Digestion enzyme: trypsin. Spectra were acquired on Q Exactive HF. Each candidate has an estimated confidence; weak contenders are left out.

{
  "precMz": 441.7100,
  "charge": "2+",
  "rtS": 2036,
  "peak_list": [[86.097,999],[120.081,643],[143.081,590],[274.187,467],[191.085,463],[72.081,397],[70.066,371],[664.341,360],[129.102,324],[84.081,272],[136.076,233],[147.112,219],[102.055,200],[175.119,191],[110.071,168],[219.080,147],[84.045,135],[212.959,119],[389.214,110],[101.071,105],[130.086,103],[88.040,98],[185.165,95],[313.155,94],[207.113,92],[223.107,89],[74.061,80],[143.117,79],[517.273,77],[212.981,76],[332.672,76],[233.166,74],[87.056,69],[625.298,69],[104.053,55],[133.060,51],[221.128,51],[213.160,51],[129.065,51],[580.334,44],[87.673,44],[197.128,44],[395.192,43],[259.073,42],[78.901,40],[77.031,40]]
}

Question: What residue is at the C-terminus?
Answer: It is arginine (R).

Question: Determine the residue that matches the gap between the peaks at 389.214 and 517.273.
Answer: The gap amounts to 128.059; the matching residue is glutamine (Q) at residue mass 128.059.

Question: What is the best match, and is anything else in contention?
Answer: SMFQDVR [almost certain]

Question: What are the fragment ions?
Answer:
* 72.08 = imm V
* 84.05 = imm Q-NH3
* 88.04 = imm D
* 101.07 = imm Q
* 104.05 = imm M
* 120.08 = imm F
* 175.12 = y1
* 191.09 = a2
* 219.08 = b2
* 274.19 = y2
* 332.67 = y5++
* 389.21 = y3
* 517.27 = y4
* 664.34 = y5